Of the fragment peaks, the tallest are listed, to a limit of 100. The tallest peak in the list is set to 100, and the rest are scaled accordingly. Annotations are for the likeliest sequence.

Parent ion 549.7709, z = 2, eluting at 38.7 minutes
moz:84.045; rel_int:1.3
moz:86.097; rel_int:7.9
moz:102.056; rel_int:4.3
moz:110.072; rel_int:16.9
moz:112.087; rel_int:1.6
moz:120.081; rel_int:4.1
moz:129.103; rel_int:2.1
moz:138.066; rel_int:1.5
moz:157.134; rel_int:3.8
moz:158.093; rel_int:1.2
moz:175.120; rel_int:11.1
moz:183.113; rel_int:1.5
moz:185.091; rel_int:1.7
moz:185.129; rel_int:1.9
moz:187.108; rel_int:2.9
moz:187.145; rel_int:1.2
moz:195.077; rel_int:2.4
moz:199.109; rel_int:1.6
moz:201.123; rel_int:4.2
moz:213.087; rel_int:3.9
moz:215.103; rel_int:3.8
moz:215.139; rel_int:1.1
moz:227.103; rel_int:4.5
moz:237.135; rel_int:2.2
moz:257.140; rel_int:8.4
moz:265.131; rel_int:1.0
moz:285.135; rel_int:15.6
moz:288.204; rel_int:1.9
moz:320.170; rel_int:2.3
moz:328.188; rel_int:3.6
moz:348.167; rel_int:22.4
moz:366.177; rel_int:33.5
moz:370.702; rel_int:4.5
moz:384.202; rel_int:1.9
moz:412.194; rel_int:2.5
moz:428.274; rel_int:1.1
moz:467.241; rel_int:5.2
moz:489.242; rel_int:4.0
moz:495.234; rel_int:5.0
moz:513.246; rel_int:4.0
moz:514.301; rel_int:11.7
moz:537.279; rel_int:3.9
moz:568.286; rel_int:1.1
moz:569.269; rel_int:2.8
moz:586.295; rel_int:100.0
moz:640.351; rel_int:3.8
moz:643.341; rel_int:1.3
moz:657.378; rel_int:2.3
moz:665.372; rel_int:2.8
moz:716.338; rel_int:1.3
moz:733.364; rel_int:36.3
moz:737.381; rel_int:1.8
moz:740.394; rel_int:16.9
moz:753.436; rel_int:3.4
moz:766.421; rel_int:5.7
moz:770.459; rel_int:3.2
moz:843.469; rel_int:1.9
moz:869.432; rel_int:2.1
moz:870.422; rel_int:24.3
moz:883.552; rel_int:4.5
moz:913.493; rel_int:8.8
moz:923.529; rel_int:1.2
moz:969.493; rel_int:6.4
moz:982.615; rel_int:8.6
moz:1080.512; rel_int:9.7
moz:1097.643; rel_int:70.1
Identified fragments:
| m/z | ion |
|---|---|
| 175.120 | y1 +R |
| 489.242 | y5 |
| 586.295 | y6 +P |
| 733.364 | y7 +F |
| 870.422 | y8 +H |
| 969.493 | y9 +V |
| 366.177 | b3 +EVH |
| 513.246 | b4 +F |
| 158.093 | y1-NH3 |
| 568.286 | y6-H2O |
| 569.269 | y6-NH3 |
| 285.135 | y6-NH3(2+) |
| 716.338 | y7-NH3 |
| 348.167 | b3-H2O |
| 495.234 | b4-H2O |
| 102.056 | a1 |
| 201.123 | a2 |
| 237.135 | int. VH |
| 384.202 | int. VHF |
| 84.045 | immonium E-H2O |
| 110.072 | immonium H |
| 112.087 | immonium R-NH3 |
| 120.081 | immonium F |
Proposed peptide: EVHFPGGAER
Posterior probability: 0.99
Other candidates: none
Mods: none; Bonds covered: 6 of 9; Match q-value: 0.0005; Protein: Retrotransposon Gag-like protein 5 (RTL5, Q5HYW3); Taxon: Homo sapiens; Measured neutral mass: 1097.527 Da; Order not shown by the fragments: G6-E9
Probable co-eluting peptide: AIFTKAYQR, charge 2, m/z 549.31; its peaks: b2 185.129, y4 537.279, y5 665.372, y6 766.421, y7 913.493

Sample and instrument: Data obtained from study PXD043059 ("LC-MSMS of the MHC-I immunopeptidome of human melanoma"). Source organism: Homo sapiens. Sample conditions: extract: MHC class I immunoprecipitated peptides. Which protease was used? None; the peptides were measured undigested. The instrument in this experiment was orbitrap.